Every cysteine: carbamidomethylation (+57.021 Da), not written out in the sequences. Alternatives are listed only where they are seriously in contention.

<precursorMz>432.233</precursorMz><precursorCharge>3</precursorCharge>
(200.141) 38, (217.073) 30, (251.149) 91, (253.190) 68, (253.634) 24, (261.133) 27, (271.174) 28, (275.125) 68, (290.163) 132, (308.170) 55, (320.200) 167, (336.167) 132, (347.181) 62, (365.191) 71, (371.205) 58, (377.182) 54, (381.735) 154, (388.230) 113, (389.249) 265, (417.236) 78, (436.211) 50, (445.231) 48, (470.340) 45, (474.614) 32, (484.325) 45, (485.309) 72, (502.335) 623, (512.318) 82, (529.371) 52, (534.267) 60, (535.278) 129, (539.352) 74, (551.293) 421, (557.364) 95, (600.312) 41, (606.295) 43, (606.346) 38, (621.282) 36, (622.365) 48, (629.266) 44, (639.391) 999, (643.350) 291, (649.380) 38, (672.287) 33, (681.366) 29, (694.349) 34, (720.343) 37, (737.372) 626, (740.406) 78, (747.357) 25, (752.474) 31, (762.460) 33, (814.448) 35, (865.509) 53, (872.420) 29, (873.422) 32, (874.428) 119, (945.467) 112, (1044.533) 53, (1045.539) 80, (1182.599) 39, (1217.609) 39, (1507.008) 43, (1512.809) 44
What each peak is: 737.37 is y5 | 551.29 is y4 | 874.43 is y6 | 388.23 is y3 | 945.47 is y7 | 251.15 is b2 | 534.27 is y4-NH3 | 371.21 is y3-NH3 | 308.17 is HVA internal | 377.18 is YNV internal | 1044.53 is y8 | 445.23 is b7-H2O++ | 720.34 is y5-NH3
Top candidate: IHVAHWYNVR (prob. 0.99)
Chemical formula: C61H87N19O13
Calculated mass: 1293.6731 Da
Share of listed intensity explained: 27%
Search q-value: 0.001
Protein match: DNA polymerase epsilon catalytic subunit A (Pole, Q9WVF7)
Species: Mus musculus

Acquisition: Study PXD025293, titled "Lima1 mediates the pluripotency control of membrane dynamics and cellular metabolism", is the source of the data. The specimen is from Mus musculus. Sample conditions: treatment: proximity-dependent biotinylation of Lima1 interactors; extract: anti-biotin antibody enrichment of biotinylated peptides. Proteins were proteolysed with trypsin. MS instrument: timsTOF Pro. Multiply charged fragments may be listed at their singly charged m/z, since the data were charge-deconvoluted.